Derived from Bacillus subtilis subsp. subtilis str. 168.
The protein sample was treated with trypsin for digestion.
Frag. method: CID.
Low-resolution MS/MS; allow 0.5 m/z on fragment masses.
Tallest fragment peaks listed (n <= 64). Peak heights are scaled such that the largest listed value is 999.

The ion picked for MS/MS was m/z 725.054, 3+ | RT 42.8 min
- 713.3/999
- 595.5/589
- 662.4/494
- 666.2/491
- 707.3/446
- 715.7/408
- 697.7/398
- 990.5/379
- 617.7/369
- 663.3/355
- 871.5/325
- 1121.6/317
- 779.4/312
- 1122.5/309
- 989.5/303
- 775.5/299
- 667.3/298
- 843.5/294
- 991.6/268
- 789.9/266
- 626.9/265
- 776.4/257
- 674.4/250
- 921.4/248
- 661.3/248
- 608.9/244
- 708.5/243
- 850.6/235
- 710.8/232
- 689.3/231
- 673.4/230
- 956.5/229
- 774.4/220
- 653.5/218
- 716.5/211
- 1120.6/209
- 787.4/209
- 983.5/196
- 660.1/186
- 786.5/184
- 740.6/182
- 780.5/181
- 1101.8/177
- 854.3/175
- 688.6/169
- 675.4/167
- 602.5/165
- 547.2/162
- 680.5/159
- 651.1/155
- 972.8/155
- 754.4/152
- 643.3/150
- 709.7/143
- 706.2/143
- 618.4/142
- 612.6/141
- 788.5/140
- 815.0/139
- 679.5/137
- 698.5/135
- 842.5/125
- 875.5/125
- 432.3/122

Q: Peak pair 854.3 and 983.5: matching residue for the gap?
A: The residue mass of glutamate (E) is 129.0, which matches the gap of 129.2.

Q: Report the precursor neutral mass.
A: 2172.140 Da, found by subtracting 1.00728 from the m/z and multiplying the difference by 3.

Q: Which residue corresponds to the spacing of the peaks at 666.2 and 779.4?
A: Taking the difference yields 113.2, in agreement with leucine or isoleucine (L/I), residue mass 113.1.

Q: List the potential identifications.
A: {"EVERIINEPTAAALAYGLDK": 0.99}

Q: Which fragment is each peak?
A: 432.3 y4; 666.2 y6; 779.4 y7; 921.4 y9; 547.2 y11++; 854.3 b7; 983.5 b8; 626.9 b11++; 662.4 b12++; 697.7 b13++; 754.4 b14++; 789.9 b15++; 871.5 b16++; 956.5 b18++; 595.5 y12++ or y5; 780.5 y7 M+1

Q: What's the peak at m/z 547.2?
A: mz=547.2; ion=y11++; description=the last 11 residues (TAAALAYGLDK), charge 2+

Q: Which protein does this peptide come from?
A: Chaperone protein DnaK (dnaK, P17820), residues 138 to 157.